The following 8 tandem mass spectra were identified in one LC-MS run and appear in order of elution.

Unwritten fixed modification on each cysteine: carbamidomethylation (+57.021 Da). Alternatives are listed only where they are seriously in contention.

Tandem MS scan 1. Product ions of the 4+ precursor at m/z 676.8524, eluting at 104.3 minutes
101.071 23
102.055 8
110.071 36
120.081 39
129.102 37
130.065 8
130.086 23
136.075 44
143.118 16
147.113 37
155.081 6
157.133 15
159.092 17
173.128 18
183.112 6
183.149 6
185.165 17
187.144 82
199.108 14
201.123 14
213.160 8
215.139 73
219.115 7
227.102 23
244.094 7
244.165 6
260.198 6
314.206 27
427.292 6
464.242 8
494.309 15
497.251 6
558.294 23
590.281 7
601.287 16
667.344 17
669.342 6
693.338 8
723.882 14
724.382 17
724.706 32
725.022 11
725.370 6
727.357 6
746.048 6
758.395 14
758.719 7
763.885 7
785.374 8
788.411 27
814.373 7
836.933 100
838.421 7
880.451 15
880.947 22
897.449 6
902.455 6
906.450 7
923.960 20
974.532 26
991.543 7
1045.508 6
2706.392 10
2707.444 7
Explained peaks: y1 = 147.113 | y2 = 260.198 | y4 = 494.309 | y11^2+ = 667.344 | y12^2+ = 723.882 | y13^2+ = 788.411 | y14^2+ = 836.933 | y14^3+ = 558.294 | y15^2+ = 880.451 | y16^2+ = 923.960 | y18^2+ = 1045.508 | b2 = 215.139 | b3 = 314.206 | b4 = 427.292 | y1-18 = 129.102 | y1-17 = 130.086 | a2 = 187.144 | internal-LV-28 = 185.165 | internal-PE-28 = 199.108 | internal-LV = 213.160 | internal-PE = 227.102 | internal-DQ = 244.094 | immonium Q = 101.071 | immonium E = 102.055 | immonium H = 110.071 | y12^2+ 13C = 724.382 | y15^2+ 13C = 880.947
Possible sequences: {"TLVLTSDQSSPEIDEDRIPNPHLK": "99%"}
Molecular formula: C116H190N32O42
Calculated monoisotopic mass: 2703.3715 Da
Bonds covered: 13 of 23
Order not shown by the fragments: T1-L2, T5-S6, D7-Q8, D14-N20, P21-H22

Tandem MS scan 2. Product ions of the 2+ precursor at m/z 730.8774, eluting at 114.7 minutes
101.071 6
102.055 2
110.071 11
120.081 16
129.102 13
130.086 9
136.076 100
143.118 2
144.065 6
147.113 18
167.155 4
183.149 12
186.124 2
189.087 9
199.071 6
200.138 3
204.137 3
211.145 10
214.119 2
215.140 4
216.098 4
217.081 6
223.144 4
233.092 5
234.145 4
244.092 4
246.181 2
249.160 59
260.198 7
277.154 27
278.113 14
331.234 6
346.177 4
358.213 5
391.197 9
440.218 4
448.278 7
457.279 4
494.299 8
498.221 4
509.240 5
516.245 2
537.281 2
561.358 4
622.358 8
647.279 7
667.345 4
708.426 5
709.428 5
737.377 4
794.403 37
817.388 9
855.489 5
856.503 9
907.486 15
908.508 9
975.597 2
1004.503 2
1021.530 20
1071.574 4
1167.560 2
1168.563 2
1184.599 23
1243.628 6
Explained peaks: y1 = 147.113 | y2 = 260.198 | y3 = 331.234 | y4 = 494.299 | y5 = 622.358 | y6 = 737.377 | y7 = 794.403 | y8 = 907.486 | y9 = 1021.530 | y10 = 1184.599 | b2 = 277.154 | b3 = 440.218 | b5 = 667.345 | y1-18 = 129.102 | y1-17 = 130.086 | y9-17 = 1004.503 | y10-17 = 1167.560 | a2 = 249.160 | internal-DQ-28 = 216.098 | internal-DQ = 244.092 | internal-YN = 278.113 | internal-LYN = 391.197 | immonium Q = 101.071 | immonium Y = 136.076 | y10-17 13C = 1168.563
Possible sequences: {"YLYNLGDQYALK": "99%"}
Molecular formula: C69H101N15O20
Calculated monoisotopic mass: 1459.7347 Da
Bonds covered: 10 of 11
Order not shown by the fragments: Y1-L2

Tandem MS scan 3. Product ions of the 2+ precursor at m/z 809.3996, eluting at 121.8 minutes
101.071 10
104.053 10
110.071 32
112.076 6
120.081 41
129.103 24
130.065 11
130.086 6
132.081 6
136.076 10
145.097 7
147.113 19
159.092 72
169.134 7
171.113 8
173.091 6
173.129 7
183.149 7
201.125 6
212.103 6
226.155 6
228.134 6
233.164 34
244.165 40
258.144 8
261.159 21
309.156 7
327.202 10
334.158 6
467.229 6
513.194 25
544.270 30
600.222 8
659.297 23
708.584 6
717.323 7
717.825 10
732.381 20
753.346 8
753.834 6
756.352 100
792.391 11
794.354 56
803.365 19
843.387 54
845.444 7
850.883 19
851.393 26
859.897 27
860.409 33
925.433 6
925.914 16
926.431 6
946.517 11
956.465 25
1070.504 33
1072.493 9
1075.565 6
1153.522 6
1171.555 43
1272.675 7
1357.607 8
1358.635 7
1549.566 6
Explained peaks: y1 = 147.113 | y2 = 244.165 | y6 = 544.270 | y7 = 659.297 | y8 = 756.352 | y9 = 843.387 | y10 = 956.465 | y11 = 1070.504 | y12 = 1171.555 | b2 = 261.159 | y1-18 = 129.103 | y1-17 = 130.086 | y2-18 = 226.155 | b13-17 = 1357.607 | a2 = 233.164 | internal-NL = 228.134 | internal-PN[Deamidated]GGGE = 513.194 | immonium F = 120.081 | immonium W = 159.092
Possible sequences: {"IFWTNLSPN[Deamidated]GGGEPK": "99%"}
Molecular formula: C74H108N18O23
Calculated monoisotopic mass: 1616.7835 Da
Bonds covered: 10 of 14
Order not shown by the fragments: I1-F2, G10-E13

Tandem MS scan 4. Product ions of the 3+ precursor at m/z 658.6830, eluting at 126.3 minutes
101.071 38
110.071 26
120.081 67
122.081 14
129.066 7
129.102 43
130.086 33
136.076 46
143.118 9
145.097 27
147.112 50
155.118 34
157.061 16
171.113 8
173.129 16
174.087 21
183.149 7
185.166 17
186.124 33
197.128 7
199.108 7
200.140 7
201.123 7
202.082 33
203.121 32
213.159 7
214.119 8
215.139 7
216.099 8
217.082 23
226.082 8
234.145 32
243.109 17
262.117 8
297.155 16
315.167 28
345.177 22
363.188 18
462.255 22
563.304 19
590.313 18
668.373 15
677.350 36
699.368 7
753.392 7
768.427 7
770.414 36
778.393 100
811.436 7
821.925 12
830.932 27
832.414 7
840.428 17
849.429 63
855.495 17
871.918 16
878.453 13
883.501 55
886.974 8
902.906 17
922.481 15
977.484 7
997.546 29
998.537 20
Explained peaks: y1 = 147.112 | y2 = 234.145 | y3 = 363.188 | y4 = 462.255 | y5 = 590.313 | y6 = 677.350 | y7 = 778.393 | y8 = 849.429 | y9 = 977.484 | y16^2+ = 886.974 | b2 = 202.082 | b3 = 315.167 | b6 = 699.368 | b7 = 770.414 | b8 = 883.501 | b9 = 997.546 | b10^2+ = 563.304 | y1-18 = 129.102 | y1-17 = 130.086 | y3-18 = 345.177 | y8-17 = 832.414 | y15-17^2+ = 821.925 | y16-17^2+ = 878.453 | b3-18 = 297.155 | b7-17 = 753.392 | a2 = 174.087 | internal-SI-28 = 173.129 | internal-SI = 201.123 | internal-SQ = 216.099 | internal-ES = 217.082 | internal-NQ = 243.109 | immonium Q = 101.071
Possible sequences: {"NSILRDALNQATSQVESK": "99%"}
Molecular formula: C81H140N26O31
Calculated monoisotopic mass: 1973.0178 Da
Bonds covered: 14 of 17
Order not shown by the fragments: N1-S2, L4-D6

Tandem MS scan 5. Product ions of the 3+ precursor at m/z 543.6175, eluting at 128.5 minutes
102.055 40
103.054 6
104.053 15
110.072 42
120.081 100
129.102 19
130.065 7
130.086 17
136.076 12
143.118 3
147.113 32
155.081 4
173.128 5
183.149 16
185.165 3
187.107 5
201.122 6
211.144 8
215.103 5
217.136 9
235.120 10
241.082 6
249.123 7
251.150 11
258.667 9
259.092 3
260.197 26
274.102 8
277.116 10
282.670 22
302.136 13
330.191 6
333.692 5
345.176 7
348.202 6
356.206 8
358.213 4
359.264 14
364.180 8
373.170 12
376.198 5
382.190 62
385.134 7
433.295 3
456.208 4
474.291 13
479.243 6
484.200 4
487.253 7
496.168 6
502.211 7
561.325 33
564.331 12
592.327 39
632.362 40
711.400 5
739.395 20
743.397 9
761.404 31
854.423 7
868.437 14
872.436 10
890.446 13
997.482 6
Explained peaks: y1 = 147.113 | y2 = 260.197 | y3 = 359.264 | y4 = 474.291 | y5 = 561.325 | y6 = 632.362 | y7 = 761.404 | y8 = 890.446 | b3 = 382.190 | b4 = 479.243 | b5 = 592.327 | b6 = 739.395 | b7 = 868.437 | b8 = 997.482 | y1-18 = 129.102 | y1-17 = 130.086 | y7-18 = 743.397 | y8-18 = 872.436 | b3-18 = 364.180 | a2 = 217.136 | a5 = 564.331 | a6 = 711.400 | internal-PI-28 = 183.149 | internal-DV-28 = 187.107 | internal-PI = 211.144 | internal-DV = 215.103 | internal-HP = 235.120 | internal-EE-18 = 241.082 | internal-FE-28 = 249.123 | internal-LH = 251.150 | internal-EE = 259.092 | internal-ASD = 274.102 | internal-FE = 277.116 | internal-SDV = 302.136 | internal-LHP = 348.202 | internal-PIF = 358.213 | internal-ASDV = 373.170 | internal-PIFE = 487.253 | immonium E = 102.055 | immonium M = 104.053 | immonium H = 110.072 | immonium F = 120.081
Possible sequences: {"MLHPIFEEASDVIK": "99%"}
Molecular formula: C74H117N17O22S
Calculated monoisotopic mass: 1627.8280 Da
Bonds covered: 11 of 13
Order not shown by the fragments: M1-H3

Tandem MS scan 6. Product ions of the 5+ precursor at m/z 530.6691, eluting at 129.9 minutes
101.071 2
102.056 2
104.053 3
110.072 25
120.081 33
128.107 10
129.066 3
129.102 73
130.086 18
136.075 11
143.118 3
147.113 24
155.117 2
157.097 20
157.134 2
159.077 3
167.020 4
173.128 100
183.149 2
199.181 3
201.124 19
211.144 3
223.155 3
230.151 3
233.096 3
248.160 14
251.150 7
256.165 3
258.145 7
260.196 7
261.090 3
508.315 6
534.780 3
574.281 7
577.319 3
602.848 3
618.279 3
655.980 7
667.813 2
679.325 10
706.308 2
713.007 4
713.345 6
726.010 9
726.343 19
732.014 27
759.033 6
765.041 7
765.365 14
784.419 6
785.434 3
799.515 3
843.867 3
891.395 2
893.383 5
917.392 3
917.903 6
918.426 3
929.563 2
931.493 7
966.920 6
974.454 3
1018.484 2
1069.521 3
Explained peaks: y1 = 147.113 | y2 = 248.160 | y4 = 508.315 | y6 = 784.419 | y7 = 931.493 | y8^2+ = 534.780 | y17^2+ = 1018.484 | y17^3+ = 679.325 | y18^3+ = 713.007 | y19^3+ = 732.014 | y20^3+ = 765.041 | b2 = 201.124 | b3 = 258.145 | y1-18 = 129.102 | y1-17 = 130.086 | y16-17^2+ = 974.454 | a2 = 173.128 | a3 = 230.151 | internal-GV = 157.097 | internal-GT = 159.077 | internal-GVV = 256.165 | immonium E = 102.056 | immonium H = 110.072 | immonium F = 120.081 | y18^3+ 13C = 713.345
Possible sequences: {"SIGVVGTAEDNRSHSAHFFEFLTK": "99%"}
Molecular formula: C118H177N33O37
Calculated monoisotopic mass: 2648.2983 Da
Bonds covered: 12 of 23
Order not shown by the fragments: S1-I2, A8-A16, F19-E20, F21-L22

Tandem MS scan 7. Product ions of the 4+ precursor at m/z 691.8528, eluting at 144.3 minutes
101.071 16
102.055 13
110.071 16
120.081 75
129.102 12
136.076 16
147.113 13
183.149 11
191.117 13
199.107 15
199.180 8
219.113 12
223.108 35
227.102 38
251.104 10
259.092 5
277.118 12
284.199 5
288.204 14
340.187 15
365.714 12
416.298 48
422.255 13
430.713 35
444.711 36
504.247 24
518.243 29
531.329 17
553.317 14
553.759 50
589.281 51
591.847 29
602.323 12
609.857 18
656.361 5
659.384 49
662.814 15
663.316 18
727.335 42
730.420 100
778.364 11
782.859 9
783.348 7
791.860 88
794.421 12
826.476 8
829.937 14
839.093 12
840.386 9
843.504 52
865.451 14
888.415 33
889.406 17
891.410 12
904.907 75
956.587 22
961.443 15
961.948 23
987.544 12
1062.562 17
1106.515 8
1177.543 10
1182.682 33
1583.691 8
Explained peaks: y1 = 147.113 | y3 = 416.298 | y4 = 531.329 | y5 = 659.384 | y6 = 730.420 | y6^2+ = 365.714 | y7 = 843.504 | y7^2+ = 422.255 | y8 = 956.587 | y10 = 1182.682 | y10^2+ = 591.847 | y11^2+ = 656.361 | y13^2+ = 794.421 | y14^2+ = 829.937 | y15^2+ = 865.451 | b2 = 251.104 | b8 = 888.415 | b8^2+ = 444.711 | b9^2+ = 518.243 | b10 = 1106.515 | b10^2+ = 553.759 | b11 = 1177.543 | b11^2+ = 589.281 | b12^2+ = 662.814 | b13^2+ = 727.335 | b14^2+ = 791.860 | b15^2+ = 840.386 | b16^2+ = 904.907 | b17^2+ = 961.443 | y1-18 = 129.102 | y7-17 = 826.476 | b14-18^2+ = 782.859 | b14-17^2+ = 783.348 | a2 = 223.108 | internal-FA-28 = 191.117 | internal-EP-28 = 199.107 | internal-FA = 219.113 | internal-EP = 227.102 | internal-EE = 259.092 | internal-FE = 277.118 | internal-PEL = 340.187 | immonium Q = 101.071 | immonium E = 102.055 | immonium H = 110.071 | immonium F = 120.081 | immonium Y = 136.076 | b12^2+ 13C = 663.316 | b17^2+ 13C = 961.948
Possible sequences: {"SYMVRGGHFAAFEEPELLAQDIRK": "99%"}
Molecular formula: C124H190N34O36S
Calculated monoisotopic mass: 2763.3803 Da
Bonds covered: 16 of 23
Order not shown by the fragments: S1-Y2, M3-H8, I22-R23

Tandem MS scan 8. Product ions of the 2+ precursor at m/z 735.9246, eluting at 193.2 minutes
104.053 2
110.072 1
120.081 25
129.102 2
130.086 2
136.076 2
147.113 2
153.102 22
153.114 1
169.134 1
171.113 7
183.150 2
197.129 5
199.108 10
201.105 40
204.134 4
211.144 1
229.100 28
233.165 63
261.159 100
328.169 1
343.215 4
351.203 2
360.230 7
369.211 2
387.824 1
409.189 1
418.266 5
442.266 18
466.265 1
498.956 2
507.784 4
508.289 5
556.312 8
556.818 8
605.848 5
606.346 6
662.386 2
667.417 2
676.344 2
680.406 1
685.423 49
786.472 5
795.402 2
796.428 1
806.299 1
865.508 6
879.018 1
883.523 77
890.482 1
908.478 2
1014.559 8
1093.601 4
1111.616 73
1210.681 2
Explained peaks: y1 = 147.113 | y2 = 204.134 | y4 = 418.266 | y7 = 685.423 | y7^2+ = 343.215 | y8 = 786.472 | y9 = 883.523 | y9^2+ = 442.266 | y10 = 1014.559 | y10^2+ = 507.784 | y11 = 1111.616 | y11^2+ = 556.312 | y12 = 1210.681 | y12^2+ = 605.848 | y13^2+ = 662.386 | b2 = 261.159 | b3 = 360.230 | y1-18 = 129.102 | y1-17 = 130.086 | y7-18 = 667.417 | y9-18 = 865.508 | y11-18 = 1093.601 | a2 = 233.165 | internal-VP-28 = 169.134 | internal-GL = 171.113 | internal-VP = 197.129 | internal-PT = 199.108 | internal-PM-28 = 201.105 | internal-PM = 229.100 | internal-VPM = 328.169 | internal-TPGL = 369.211 | internal-PTPGL = 466.265 | immonium M = 104.053 | immonium F = 120.081 | y10^2+ 13C = 508.289 | y11^2+ 13C = 556.818 | y12^2+ 13C = 606.346
Possible sequences: {"FLVPMPTPGLTLGK": "99%"}
Molecular formula: C70H115N15O17S
Calculated monoisotopic mass: 1469.8316 Da
Bonds covered: 10 of 13
Order not shown by the fragments: P8-L10, T11-L12

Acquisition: The analysed material came from Homo sapiens. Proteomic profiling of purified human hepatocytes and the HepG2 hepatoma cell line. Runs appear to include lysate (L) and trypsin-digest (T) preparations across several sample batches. Conditions of this sample: method: Q Exactive, LC-MS/MS. Acquired with HCD fragmentation.